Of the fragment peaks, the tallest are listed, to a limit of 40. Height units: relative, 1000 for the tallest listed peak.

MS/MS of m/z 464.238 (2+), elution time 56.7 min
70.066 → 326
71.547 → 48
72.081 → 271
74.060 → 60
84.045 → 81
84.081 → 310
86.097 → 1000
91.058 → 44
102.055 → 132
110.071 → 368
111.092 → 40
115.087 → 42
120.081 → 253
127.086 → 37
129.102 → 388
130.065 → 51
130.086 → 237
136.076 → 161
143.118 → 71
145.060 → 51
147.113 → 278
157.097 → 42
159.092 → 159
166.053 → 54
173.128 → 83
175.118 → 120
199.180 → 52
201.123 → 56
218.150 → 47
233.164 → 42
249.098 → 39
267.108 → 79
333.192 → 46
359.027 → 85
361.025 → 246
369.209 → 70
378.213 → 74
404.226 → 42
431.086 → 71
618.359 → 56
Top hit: (carb)-EHTLAWK [0.80]; alternatively something unlisted [0.20]
Interpreted peaks: y1 (147.113), y2 (333.192), y3 (404.226), y5 (618.359), y6 2+ (378.213), y1-H2O (129.102), y1-NH3 (130.086), y6-H2O 2+ (369.209), a1 (145.060), Imm-T (74.060), Imm-E-H2O (84.045), Imm-K-NH3 (84.081), Imm-L/I (86.097), Imm-E (102.055), Imm-H (110.071), Imm-W (159.092)

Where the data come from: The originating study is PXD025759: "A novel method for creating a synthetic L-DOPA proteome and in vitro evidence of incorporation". The sample was taken from Homo sapiens. Recorded for this sample: strain: SH-SY5Y; material: cell lysate tryptic digest (pooled, untreated cells); treatment: tyrosinase conversion; dose: tyrosinase:peptide 1:1. Peptides were produced with trypsin as the protease. Instrument of acquisition: Q Exactive.